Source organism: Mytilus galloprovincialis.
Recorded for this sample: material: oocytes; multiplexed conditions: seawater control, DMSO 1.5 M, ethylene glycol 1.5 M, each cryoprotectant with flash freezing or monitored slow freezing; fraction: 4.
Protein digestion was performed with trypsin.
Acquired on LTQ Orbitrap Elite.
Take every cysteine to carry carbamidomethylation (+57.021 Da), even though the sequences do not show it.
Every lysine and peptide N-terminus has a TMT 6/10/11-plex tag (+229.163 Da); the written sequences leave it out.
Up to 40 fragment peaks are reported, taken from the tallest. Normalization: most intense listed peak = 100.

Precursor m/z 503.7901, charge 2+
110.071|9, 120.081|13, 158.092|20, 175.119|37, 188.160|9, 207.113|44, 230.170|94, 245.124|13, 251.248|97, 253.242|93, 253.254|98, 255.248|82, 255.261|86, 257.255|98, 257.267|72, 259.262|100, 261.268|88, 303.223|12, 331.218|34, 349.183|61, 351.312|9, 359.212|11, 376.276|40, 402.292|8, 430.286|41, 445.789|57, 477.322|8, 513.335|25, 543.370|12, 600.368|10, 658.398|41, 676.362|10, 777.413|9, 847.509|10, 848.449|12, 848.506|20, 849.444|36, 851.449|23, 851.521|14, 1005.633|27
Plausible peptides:
* TVIDSSR - strong
Mods: only the fixed ones | Cleavages seen: 5 of 6 | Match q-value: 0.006 | Order not fixed by the main ion series: none
What each peak is: y1 = 175.119; y3 = 349.183; y6 = 676.362; b1 = 331.218; b2 = 430.286; b3 = 543.370; b4 = 658.398; y1-NH3 = 158.092; y2-NH3 = 245.124; a1 = 303.223; a2 = 402.292; intact tag = 230.170